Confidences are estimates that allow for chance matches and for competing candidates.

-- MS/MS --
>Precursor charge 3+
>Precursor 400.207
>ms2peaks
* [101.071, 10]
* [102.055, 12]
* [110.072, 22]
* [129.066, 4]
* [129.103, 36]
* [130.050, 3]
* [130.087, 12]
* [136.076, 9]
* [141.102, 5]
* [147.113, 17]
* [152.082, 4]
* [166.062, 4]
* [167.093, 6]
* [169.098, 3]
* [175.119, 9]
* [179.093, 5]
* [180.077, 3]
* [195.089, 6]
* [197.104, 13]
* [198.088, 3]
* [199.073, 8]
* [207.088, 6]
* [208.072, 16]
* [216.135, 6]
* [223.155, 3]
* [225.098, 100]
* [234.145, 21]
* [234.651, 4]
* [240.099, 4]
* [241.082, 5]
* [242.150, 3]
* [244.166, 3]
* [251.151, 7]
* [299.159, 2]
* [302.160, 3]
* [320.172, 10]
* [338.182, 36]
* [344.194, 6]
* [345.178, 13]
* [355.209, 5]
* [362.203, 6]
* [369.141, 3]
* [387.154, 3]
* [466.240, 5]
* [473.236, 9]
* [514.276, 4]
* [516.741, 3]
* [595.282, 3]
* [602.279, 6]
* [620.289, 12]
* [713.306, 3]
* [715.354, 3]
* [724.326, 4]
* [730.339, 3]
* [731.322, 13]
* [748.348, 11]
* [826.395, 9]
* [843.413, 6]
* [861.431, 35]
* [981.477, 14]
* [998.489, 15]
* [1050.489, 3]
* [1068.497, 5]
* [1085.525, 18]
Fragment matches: 147.11 = y1+ +K, 234.15 = y2+ +S, 362.20 = y3+ +Q, 620.29 = y5+ +EE, 748.35 = y6+ +Q, 861.43 = y7+ +L, 998.49 = y8+ +H, 1085.53 = y9+ +S, 338.18 = b3+ +ISH, 129.10 = y1-H2O+, 130.09 = y1-NH3+, 216.14 = y2-H2O+, 344.19 = y3-H2O+, 345.18 = y3-NH3+, 473.24 = y4-H2O+, 602.28 = y5-H2O+, 730.34 = y6-H2O+, 731.32 = y6-NH3+, 843.41 = y7-H2O+, 1068.50 = y9-NH3+, 320.17 = b3-H2O+, 197.10 = SH-CO internal, 207.09 = SH-H2O internal, 223.16 = HL-CO internal, 225.10 = SH internal, 242.15 = LQ internal, 251.15 = HL internal, 369.14 = QEE-H2O internal, 387.15 = QEE internal, 466.24 = SHLQ internal, 101.07 = Imm-Q, 102.06 = Imm-E, 110.07 = Imm-H
Proposed peptide: ISHLQEEQSK
Assignment confidence: confident, 99%
Modifications: none
Calculated mass: 1197.5990 Da
Bond coverage: 8 of 9
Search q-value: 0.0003

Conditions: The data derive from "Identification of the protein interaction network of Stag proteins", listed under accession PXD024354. The sample comes from Homo sapiens. The sample: strain: HCT116 RAD21-mAID-mClover OsTIR1; material: chromatin-bound protein immunoprecipitate. Proteins were digested with trypsin. The peptides were measured on Q Exactive. Fragment m/z values are singly charged equivalents where a charge could be assigned, and as recorded otherwise.